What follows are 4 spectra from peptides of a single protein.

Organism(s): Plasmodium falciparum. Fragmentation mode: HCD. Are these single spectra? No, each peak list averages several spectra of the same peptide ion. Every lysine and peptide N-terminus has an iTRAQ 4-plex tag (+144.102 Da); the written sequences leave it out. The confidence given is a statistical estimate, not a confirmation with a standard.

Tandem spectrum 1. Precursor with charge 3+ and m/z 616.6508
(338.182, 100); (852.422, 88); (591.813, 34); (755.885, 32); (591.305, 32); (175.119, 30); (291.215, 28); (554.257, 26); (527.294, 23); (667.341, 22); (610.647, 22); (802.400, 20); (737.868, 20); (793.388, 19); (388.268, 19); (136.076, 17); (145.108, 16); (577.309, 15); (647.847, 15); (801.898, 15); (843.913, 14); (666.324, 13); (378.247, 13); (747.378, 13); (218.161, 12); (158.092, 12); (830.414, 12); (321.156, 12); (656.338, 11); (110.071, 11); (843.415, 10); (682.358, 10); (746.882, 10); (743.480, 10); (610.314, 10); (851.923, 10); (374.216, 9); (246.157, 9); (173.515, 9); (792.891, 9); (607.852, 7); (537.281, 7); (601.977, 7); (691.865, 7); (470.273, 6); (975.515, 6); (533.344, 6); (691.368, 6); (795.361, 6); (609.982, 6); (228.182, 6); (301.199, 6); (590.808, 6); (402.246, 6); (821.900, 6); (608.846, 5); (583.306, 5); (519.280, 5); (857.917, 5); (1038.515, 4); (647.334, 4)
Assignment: TQYEENKLSEYR [99%]
Peaks accounted for: 136.076 is imm Y, 145.108 is intact tag, 158.092 is y1-NH3, 175.119 is y1, 218.161 is a1, 246.157 is b1, 321.156 is y2-NH3, 338.182 is y2, 374.216 is b2, 470.273 is y6^2+, 527.294 is y7^2+, 537.281 is b3, 554.257 is y4, 583.306 is y8-NH3^2+, 591.305 is b7^2+, 591.813 is y8^2+, 610.647 is precursor-H2O^3+, 647.334 is y9-H2O^2+, 647.847 is b8^2+, 656.338 is y9^2+, 666.324 is b4, 667.341 is y5, 682.358 is b9-H2O^2+, 691.368 is b9^2+, 691.865 is b9^2+ M+1, 737.868 is y10^2+, 746.882 is b10-H2O^2+, 747.378 is b10-NH3^2+, 755.885 is b10^2+, 792.891 is y11-H2O^2+, 793.388 is y11-NH3^2+, 795.361 is b5, 801.898 is y11^2+, 802.400 is y11^2+ M+1

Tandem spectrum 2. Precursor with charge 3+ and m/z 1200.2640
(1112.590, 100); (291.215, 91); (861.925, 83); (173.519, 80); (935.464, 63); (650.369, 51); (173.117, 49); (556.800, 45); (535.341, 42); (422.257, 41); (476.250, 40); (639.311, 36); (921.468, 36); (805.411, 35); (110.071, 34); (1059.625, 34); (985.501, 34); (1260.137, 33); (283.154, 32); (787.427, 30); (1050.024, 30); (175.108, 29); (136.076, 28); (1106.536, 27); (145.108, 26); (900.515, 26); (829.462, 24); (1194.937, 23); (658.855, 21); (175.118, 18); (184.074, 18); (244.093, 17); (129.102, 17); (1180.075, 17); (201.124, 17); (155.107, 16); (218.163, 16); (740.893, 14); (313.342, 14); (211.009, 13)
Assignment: TTEYYLKEYENFVENFQPDLHDIMK [99%]
Peaks accounted for: 110.071 is imm H, 136.076 is imm Y, 145.108 is intact tag, 218.163 is a1, 244.093 is internal EN, 291.215 is y1, 422.257 is y2, 476.250 is b3, 535.341 is y3, 556.800 is y8^2+, 639.311 is b4, 650.369 is y4, 658.855 is b8^2+, 787.427 is y5, 861.925 is b11^2+, 900.515 is y6, 935.464 is b12^2+, 1106.536 is b15^2+, 1112.590 is y8, 1180.075 is b16^2+

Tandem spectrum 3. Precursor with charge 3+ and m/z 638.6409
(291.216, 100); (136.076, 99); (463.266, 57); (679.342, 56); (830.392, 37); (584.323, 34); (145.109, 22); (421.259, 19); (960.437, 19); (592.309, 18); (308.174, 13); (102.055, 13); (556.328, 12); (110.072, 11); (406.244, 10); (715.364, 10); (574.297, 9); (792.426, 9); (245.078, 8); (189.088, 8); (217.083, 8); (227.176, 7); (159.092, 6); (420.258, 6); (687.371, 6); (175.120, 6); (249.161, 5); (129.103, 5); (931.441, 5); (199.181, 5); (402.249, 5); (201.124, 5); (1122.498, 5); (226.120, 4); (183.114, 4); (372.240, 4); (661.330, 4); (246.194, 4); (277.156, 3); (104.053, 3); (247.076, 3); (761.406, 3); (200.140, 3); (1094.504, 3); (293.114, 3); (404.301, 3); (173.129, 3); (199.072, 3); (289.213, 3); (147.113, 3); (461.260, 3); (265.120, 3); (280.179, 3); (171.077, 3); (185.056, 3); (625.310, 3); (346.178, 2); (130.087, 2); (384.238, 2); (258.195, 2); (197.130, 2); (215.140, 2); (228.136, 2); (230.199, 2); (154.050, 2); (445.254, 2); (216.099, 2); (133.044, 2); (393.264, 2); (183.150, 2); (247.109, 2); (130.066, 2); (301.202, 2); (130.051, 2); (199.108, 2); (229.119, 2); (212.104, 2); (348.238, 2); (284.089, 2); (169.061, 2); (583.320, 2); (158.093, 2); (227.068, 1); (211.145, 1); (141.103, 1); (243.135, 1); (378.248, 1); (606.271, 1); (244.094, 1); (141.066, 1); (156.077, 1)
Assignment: YLYMDEYLSEGDK [99%]
Peaks accounted for: 102.055 is imm E, 104.053 is imm M, 136.076 is imm Y, 145.109 is intact tag, 173.129 is internal LS-CO, 183.114 is internal LS-H2O, 189.088 is internal SE-CO, 199.072 is internal SE-H2O, 201.124 is internal LS, 217.083 is internal SE, 227.068 is internal DE-H2O, 245.078 is internal DE, 247.076 is internal MD, 249.161 is internal LY-CO, 265.120 is internal EY-CO, 277.156 is internal LY, 280.179 is a1, 291.216 is y1, 293.114 is internal EY, 308.174 is b1, 393.264 is a2, 406.244 is y2, 421.259 is b2, 445.254 is y3-H2O, 463.266 is y3, 556.328 is a3, 574.297 is y4-H2O, 584.323 is b3, 592.309 is y4, 661.330 is y5-H2O, 679.342 is y5, 687.371 is a4, 715.364 is b4, 792.426 is y6, 830.392 is b5, 1094.504 is a7, 1122.498 is b7

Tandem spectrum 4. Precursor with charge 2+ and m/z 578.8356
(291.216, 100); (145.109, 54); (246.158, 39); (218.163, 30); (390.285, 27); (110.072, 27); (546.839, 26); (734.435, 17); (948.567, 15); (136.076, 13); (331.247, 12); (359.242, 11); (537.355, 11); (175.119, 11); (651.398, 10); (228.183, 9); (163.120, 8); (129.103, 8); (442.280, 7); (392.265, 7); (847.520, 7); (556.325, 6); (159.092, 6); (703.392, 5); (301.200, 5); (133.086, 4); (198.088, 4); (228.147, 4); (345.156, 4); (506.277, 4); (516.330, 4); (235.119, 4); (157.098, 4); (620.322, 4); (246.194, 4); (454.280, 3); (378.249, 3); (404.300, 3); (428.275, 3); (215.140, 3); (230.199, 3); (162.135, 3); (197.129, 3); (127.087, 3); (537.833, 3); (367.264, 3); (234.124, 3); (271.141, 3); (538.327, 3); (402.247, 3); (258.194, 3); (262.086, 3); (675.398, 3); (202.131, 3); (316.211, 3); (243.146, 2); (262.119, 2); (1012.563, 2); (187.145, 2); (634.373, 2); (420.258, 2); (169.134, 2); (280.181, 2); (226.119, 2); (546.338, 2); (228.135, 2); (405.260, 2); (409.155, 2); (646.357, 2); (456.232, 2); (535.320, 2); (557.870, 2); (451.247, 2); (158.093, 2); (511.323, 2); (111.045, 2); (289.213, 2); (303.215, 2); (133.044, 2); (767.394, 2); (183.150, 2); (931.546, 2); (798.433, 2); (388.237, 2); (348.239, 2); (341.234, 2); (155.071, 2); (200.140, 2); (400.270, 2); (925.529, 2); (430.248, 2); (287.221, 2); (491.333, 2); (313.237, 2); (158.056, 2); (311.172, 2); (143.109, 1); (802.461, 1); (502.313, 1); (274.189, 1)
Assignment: TIM(+15.99)NFVK [99%]
Peaks accounted for: 145.109 is intact tag, 218.163 is a1, 246.158 is b1, 274.189 is y1-NH3, 291.216 is y1, 331.247 is a2, 341.234 is b2-H2O, 359.242 is b2, 390.285 is y2, 409.155 is internal M(+15.99)NF, 442.280 is b3-CH4SO, 506.277 is b3, 537.355 is y3, 546.839 is precursor-CH4SO^2+, 556.325 is b4-CH4SO, 620.322 is b4, 634.373 is y4-NH3, 651.398 is y4, 703.392 is b5-CH4SO, 734.435 is y5-CH4SO, 767.394 is b5, 798.433 is y5, 802.461 is b6-CH4SO, 847.520 is y6-CH4SO

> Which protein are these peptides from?
High molecular weight rhoptry protein 2 (RhopH2, C0H571).

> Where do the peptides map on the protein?
YLYMDEYLSEGDK (52-64), TIMNFVK (149-155), TQYEENKLSEYR (445-456), TTEYYLKEYENFVENFQPDLHDIMK (495-519).

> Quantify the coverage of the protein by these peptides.
The covered part amounts to 57 of 1378 residues (4%).